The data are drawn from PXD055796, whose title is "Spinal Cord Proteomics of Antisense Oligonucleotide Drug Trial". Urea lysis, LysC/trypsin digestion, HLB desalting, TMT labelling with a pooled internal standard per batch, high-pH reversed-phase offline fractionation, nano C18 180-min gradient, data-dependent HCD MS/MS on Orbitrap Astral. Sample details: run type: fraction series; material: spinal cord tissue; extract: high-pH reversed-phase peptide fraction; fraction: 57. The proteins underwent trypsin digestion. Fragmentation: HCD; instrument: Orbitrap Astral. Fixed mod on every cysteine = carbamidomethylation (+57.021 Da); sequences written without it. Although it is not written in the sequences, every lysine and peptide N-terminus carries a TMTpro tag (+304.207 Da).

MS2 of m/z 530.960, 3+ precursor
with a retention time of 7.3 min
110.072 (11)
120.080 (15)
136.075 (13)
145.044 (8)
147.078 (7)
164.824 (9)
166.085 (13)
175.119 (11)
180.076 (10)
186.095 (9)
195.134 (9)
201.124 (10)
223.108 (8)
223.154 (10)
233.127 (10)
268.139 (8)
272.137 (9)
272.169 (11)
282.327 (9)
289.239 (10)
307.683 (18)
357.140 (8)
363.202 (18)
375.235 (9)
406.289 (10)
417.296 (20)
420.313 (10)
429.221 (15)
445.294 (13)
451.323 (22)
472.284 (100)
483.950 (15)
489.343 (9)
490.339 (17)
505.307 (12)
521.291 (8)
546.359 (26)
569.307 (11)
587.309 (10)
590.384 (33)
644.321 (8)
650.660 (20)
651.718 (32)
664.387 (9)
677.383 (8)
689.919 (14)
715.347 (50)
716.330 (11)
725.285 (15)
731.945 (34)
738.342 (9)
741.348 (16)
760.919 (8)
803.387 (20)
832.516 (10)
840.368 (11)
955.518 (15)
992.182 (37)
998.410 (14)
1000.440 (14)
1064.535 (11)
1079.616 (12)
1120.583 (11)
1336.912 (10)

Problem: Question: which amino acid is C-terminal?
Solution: That is arginine (R).

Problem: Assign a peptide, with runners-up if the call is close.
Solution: LATLEGDDPSLR, probability 99%

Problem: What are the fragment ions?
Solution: 175.119: y1, 375.235: y3, 472.284: y4, 489.343: b2, 569.307: y5-H2O, 587.309: y5, 590.384: b3, 741.348: y7-H2O, 832.516: b5

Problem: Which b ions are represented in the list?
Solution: b2, b3 and b5.